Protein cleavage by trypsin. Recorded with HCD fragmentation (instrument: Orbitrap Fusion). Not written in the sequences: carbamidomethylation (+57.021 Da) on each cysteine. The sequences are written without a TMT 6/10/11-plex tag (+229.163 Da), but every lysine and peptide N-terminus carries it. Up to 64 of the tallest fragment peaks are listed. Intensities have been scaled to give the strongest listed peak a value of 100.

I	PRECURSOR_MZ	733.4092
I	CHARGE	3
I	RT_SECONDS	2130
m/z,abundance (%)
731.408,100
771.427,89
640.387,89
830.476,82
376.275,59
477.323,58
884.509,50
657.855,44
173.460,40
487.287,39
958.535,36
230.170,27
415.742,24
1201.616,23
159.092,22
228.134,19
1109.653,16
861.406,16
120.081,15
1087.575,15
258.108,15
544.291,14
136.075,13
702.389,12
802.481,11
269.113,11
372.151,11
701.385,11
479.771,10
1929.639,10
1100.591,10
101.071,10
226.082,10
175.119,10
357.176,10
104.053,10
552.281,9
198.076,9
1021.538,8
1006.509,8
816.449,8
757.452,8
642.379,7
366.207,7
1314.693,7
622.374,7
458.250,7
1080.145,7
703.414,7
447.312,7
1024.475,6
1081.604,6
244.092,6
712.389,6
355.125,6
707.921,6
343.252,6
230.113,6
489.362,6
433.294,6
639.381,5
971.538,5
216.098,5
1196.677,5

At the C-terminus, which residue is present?
The residue is lysine (K).

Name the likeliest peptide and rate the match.
#1 WAPFVQENLLMYTK [almost certain]

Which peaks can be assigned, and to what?
376.28 = y1; 477.32 = y2; 640.39 = y3; 771.43 = y4; 884.51 = y5; 487.29 = b2; 731.41 = b4; 830.48 = b5; 958.54 = b6; 1087.58 = b7; 1201.62 = b8; 1314.69 = b9; 622.37 = y3-H2O; 703.41 = a4; 802.48 = a5; 216.10 = EN-CO internal; 226.08 = EN-H2O internal; 228.13 = VQ internal; 230.11 = QE-CO internal; 244.09 = EN internal; 258.11 = QE internal; 357.18 = VQE internal; 372.15 = QEN internal; 101.07 = immonium Q; 104.05 = immonium M; 120.08 = immonium F; 136.08 = immonium Y; 159.09 = immonium W; 230.17 = whole tag

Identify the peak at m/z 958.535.
The peak at m/z 958.535 is b6: the first 6 residues (WAPFVQ), charge 1+.

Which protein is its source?
Sphingomyelin phosphodiesterase 4 (SMPD4, Q9NXE4), residues 469 to 482.